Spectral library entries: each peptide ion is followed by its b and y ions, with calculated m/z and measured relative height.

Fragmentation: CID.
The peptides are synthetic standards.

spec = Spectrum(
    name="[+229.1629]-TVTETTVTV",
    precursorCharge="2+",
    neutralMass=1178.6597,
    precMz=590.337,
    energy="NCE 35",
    peak_list=[(219.134, 353, "y2+"), (318.202, 20, "y3+"), (520.298, 39, "y5+"), (660.377, 20, "b4+"), (761.424, 39, "b5+"), (862.472, 78, "b6+"), (961.540, 1000, "b7+")]
)

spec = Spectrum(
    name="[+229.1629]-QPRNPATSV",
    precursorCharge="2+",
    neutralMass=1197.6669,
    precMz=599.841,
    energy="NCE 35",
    peak_list=[(205.118, 40, "y2+"), (306.166, 170, "y3+"), (358.229, 540, "b1+"), (363.216, 230, "b4++"), (372.704, 10, "y7++"), (411.743, 80, "b5++"), (447.261, 310, "b6++"), (455.282, 10, "b2+"), (474.256, 140, "y5+"), (497.785, 500, "b7++"), (541.301, 550, "b8++"), (588.299, 30, "y6+"), (611.383, 70, "b3+"), (725.426, 140, "b4+"), (744.400, 20, "y7+"), (841.453, 1000, "y8+"), (893.515, 100, "b6+"), (994.563, 80, "b7+")]
)

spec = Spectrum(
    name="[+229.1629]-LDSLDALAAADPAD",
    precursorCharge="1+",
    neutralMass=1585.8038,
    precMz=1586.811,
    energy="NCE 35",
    peak_list=[(458.281, 30, "b2+"), (545.313, 20, "b3+"), (658.397, 30, "b4+"), (773.424, 290, "b5+"), (844.461, 160, "b6+"), (929.421, 30, "y10+"), (957.545, 230, "b7+"), (1028.583, 270, "b8+"), (1099.620, 230, "b9+"), (1170.657, 190, "b10+"), (1285.684, 1000, "b11+"), (1453.774, 50, "b13+")]
)

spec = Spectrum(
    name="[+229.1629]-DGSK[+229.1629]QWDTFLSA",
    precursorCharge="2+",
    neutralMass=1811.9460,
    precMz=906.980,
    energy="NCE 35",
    peak_list=[(345.197, 80, "b1+"), (402.219, 10, "b2+"), (580.827, 50, "b6++"), (638.340, 600, "b7++"), (662.859, 30, "y9++"), (688.864, 250, "b8++"), (762.398, 810, "b9++"), (818.940, 1000, "b10++"), (839.393, 10, "y7+"), (846.509, 40, "b4+"), (862.456, 440, "b11++"), (974.567, 40, "b5+"), (1160.646, 20, "b6+"), (1275.673, 30, "b7+"), (1468.763, 50, "y11+")]
)

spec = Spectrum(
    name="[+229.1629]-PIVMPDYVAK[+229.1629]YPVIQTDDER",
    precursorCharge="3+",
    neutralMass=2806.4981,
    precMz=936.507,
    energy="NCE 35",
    peak_list=[(304.162, 180, "y2+"), (419.188, 60, "y3+"), (438.707, 10, "y7++"), (440.307, 120, "b2+"), (534.215, 20, "y4+"), (539.375, 200, "b3+"), (618.299, 10, "y10++"), (635.263, 20, "y5+"), (670.416, 250, "b4+"), (763.322, 60, "y6+"), (767.469, 10, "b5+"), (786.965, 410, "b10++"), (796.928, 70, "y11++"), (832.446, 140, "y12++"), (868.497, 450, "b11++"), (876.406, 110, "y7+"), (881.980, 100, "y13++"), (882.496, 400, "b6+"), (917.023, 150, "b12++"), (963.512, 680, "y14++"), (966.557, 150, "b13++"), (975.474, 20, "y8+"), (1021.026, 30, "y15++"), (1023.099, 150, "b14++"), (1045.559, 70, "b7+"), (1069.552, 180, "y16++"), (1072.527, 420, "y9+"), (1087.128, 80, "b15++"), (1135.072, 130, "y17++"), (1137.652, 50, "b16++"), (1144.627, 90, "b8+"), (1184.606, 140, "y18++"), (1195.166, 290, "b17++"), (1215.665, 80, "b9+"), (1235.590, 170, "y10+"), (1241.148, 40, "y19++"), (1252.679, 1000, "b18++"), (1317.200, 190, "b19++"), (1572.922, 20, "b10+"), (1592.848, 10, "y11+"), (1663.885, 20, "y12+"), (1735.986, 30, "b11+")]
)

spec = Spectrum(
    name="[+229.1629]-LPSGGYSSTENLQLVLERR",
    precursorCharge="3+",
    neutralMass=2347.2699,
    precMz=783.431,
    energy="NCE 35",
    peak_list=[(230.635, 100, "y3++"), (331.220, 90, "y2+"), (343.254, 260, "b1+"), (513.825, 40, "y8++"), (527.339, 20, "b3+"), (570.846, 100, "y9++"), (573.347, 20, "y4+"), (584.361, 20, "b4+"), (635.367, 20, "y10++"), (641.382, 50, "b5+"), (672.415, 20, "y5+"), (685.891, 20, "y11++"), (729.407, 50, "y12++"), (772.923, 20, "y13++"), (804.445, 90, "b6+"), (854.455, 20, "y14++"), (882.966, 30, "y15++"), (891.477, 80, "b7+"), (911.476, 80, "y16++"), (913.558, 20, "y7+"), (954.992, 60, "y17++"), (978.509, 40, "b8+"), (1003.519, 1000, "y18++"), (1079.557, 30, "b9+"), (1087.586, 110, "b18++"), (1140.685, 20, "y9+"), (1208.600, 70, "b10+"), (1322.643, 30, "b11+"), (1435.727, 30, "b12+"), (1563.785, 10, "b13+"), (1676.869, 10, "b14+")]
)

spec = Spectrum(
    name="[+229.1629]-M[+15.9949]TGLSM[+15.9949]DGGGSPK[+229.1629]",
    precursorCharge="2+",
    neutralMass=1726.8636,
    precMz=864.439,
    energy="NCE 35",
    peak_list=[(473.328, 300, "y2+"), (731.425, 1000, "y6+"), (846.452, 300, "y7+"), (997.453, 400, "b7+")]
)

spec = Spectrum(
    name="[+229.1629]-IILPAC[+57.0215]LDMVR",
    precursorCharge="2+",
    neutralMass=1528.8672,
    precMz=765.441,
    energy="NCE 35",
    peak_list=[(274.187, 10, "y2+"), (343.254, 430, "b1+"), (405.228, 350, "y3+"), (456.338, 600, "b2+"), (481.233, 30, "y8++"), (520.255, 30, "y4+"), (569.422, 710, "b3+"), (594.317, 10, "y10++"), (633.339, 20, "y5+"), (666.475, 40, "b4+"), (737.512, 790, "b5+"), (793.370, 30, "y6+"), (864.407, 50, "y7+"), (897.543, 50, "b6+"), (961.459, 1000, "y8+"), (1010.627, 40, "b7+"), (1074.543, 390, "y9+"), (1125.654, 290, "b8+"), (1187.628, 510, "y10+"), (1256.694, 60, "b9+"), (1355.763, 70, "b10+")]
)

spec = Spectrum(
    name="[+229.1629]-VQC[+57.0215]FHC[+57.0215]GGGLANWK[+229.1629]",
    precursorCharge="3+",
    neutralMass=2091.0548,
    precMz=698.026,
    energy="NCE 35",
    peak_list=[(329.239, 40, "b1+"), (376.276, 250, "y1+"), (430.763, 20, "y5++"), (451.231, 330, "b5++"), (457.297, 30, "b2+"), (487.785, 30, "y7++"), (516.295, 50, "y8++"), (531.247, 310, "b6++"), (559.757, 150, "b7++"), (562.355, 380, "y2+"), (588.268, 280, "b8++"), (596.311, 110, "y9++"), (617.328, 1000, "b3+"), (664.840, 160, "y10++"), (673.321, 1000, "b10++"), (676.398, 630, "y3+"), (708.839, 230, "b11++"), (738.374, 30, "y11++"), (747.435, 640, "y4+"), (764.396, 250, "b4+"), (765.861, 380, "b12++"), (818.390, 40, "y12++"), (858.900, 110, "b13++"), (860.519, 120, "y5+"), (882.419, 30, "y13++"), (901.455, 310, "b5+"), (917.541, 110, "y6+"), (974.562, 100, "y7+"), (1031.583, 280, "y8+"), (1061.486, 20, "b6+"), (1175.529, 20, "b8+"), (1191.614, 130, "y9+"), (1232.550, 10, "b9+")]
)